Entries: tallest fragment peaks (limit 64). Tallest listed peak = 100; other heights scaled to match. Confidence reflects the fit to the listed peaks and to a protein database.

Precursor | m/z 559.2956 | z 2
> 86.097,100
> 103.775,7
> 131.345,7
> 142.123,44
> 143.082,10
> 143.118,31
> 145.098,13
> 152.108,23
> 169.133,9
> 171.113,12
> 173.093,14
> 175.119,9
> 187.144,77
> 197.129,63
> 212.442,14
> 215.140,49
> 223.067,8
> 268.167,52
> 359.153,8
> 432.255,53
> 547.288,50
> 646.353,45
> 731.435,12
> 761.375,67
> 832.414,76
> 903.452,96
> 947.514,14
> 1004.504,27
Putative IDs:
1. LTAADVDGTVR, 99%
Modified residues: none
Molecular formula: C46H80N14O18
Error: -0.8 ppm
Intensity explained: 81%
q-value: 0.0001
Protein: Signal recognition particle protein (ffh, A0AAD3ZZP9)
Assigned peaks: 86.097: L/I immonium | 143.082: int AA | 145.098: int TA-CO | 173.093: int TA | 175.119: y1 | 187.144: a2 | 197.129: b2-H2O | 215.140: b2 | 268.167: b3-H2O | 432.255: y4 | 547.288: y5 | 646.353: y6 | 761.375: y7 | 832.414: y8 | 903.452: y9 | 1004.504: y10

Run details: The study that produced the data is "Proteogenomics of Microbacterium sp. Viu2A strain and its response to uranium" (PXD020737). Sample species: Microbacterium sp. The sample: strain: Viu2A. Protease: trypsin. Source instrument: Q Exactive HF.